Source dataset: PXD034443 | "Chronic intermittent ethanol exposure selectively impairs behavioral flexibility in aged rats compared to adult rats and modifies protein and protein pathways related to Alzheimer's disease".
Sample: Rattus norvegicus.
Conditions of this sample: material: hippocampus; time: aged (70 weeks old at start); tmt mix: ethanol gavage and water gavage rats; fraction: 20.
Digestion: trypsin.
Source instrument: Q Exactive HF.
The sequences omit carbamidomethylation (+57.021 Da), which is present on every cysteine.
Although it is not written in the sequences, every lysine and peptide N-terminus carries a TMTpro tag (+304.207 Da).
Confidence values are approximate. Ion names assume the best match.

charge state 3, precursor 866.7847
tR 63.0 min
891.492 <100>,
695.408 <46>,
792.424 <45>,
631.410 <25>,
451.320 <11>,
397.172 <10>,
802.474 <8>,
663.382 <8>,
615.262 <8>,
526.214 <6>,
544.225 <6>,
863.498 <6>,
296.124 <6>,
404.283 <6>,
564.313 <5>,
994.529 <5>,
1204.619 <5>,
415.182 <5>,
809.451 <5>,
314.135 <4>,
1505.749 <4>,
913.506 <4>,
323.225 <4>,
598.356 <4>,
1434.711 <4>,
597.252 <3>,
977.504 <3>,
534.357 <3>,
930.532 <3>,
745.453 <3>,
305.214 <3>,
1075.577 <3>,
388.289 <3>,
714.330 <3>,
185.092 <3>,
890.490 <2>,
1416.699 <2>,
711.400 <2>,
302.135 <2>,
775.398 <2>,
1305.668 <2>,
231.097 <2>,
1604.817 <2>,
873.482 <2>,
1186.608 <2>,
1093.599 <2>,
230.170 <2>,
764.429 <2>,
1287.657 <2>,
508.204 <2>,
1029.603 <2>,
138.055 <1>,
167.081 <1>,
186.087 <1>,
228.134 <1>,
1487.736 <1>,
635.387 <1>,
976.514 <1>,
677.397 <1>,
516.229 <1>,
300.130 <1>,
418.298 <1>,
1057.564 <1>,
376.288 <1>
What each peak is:
mz,ion
167.081,PS-H2O internal
185.092,PS internal
186.087,QG internal
228.134,VQ internal
231.097,ET internal
296.124,PSE-H2O internal
300.130,QGN internal
302.135,TEA internal
305.214,cleaved tag
314.135,PSE internal
376.288,a1+
404.283,b1+
415.182,PSET internal
451.320,y1+
534.357,y2-CH4SO+
544.225,PSETE internal
564.313,b2+
598.356,y2+
615.262,PSETEA internal
631.410,y3-CH4SO+
635.387,a3+
663.382,b3+
677.397,y3-H2O+
695.408,y3+
745.453,y4-CH4SO+
764.429,a4+
792.424,b4+
802.474,y5-CH4SO+
809.451,y4+
863.498,a5+
873.482,b5-H2O+
891.492,b5+
930.532,y6-CH4SO+
977.504,y6-NH3+
994.529,y6+
1029.603,y7-CH4SO+
1057.564,b7-H2O+
1075.577,b7+
1093.599,y7+
1186.608,b8-H2O+
1204.619,b8+
1287.657,b9-H2O+
1305.668,b9+
1416.699,b10-H2O+
1434.711,b10+
1487.736,b11-H2O+
1505.749,b11+
1604.817,b12+
Sequence: VCVEVPSETEAVQGNPM[Oxidation]K
Estimated probability: 0.98
Chemical formula: C98[13C]14H186N24[15N]4O37S2
Monoisotopic mass: 2597.3326 Da
Matched intensity: 89%
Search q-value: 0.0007
Species: Rattus norvegicus
Termini: one end was not made by the enzyme
Stretches of unproven order: P6-S7, Q13-G14